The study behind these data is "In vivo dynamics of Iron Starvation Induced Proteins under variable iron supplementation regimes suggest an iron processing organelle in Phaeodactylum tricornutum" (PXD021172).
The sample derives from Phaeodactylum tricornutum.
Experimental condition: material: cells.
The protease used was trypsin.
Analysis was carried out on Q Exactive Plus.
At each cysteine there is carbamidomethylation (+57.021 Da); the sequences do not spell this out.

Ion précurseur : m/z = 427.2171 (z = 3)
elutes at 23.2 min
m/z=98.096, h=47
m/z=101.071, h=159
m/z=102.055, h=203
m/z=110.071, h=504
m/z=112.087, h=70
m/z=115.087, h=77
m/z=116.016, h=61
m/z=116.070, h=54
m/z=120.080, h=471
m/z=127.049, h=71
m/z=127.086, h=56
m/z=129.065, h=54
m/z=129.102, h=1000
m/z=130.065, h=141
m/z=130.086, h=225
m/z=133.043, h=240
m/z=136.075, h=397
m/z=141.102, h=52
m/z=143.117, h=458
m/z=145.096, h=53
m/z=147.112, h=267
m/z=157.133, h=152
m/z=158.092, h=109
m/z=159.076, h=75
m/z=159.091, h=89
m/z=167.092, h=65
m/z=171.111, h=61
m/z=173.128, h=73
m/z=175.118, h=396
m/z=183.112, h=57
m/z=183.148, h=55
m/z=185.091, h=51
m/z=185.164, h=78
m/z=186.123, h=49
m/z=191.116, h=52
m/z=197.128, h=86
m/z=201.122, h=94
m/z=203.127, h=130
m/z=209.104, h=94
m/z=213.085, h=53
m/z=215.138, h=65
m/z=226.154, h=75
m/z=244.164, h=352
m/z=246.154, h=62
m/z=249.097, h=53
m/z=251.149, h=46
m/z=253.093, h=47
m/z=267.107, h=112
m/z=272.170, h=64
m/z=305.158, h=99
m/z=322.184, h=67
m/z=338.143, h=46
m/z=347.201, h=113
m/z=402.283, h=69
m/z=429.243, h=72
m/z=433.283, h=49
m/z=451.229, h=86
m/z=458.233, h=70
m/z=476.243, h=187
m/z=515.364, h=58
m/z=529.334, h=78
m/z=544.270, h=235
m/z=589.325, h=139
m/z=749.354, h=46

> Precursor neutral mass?
Neutral mass = 3 × (m/z − 1.00728) = 1278.629 Da.

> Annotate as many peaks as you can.
102.055: immonium E
110.071: immonium H
129.102: y1-H2O
130.086: y1-NH3
147.112: y1
157.133: a2
159.091: immonium W
226.154: y2-H2O
244.164: y2
322.184: b3
338.143: int. AHE
429.243: y4
451.229: b4
544.270: y5

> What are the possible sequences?
LAHEWVDANPK
Assignment confidence: 90%

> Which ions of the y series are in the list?
y1, y2, y4 and y5.

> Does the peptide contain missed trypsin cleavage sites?
Zero missed sites.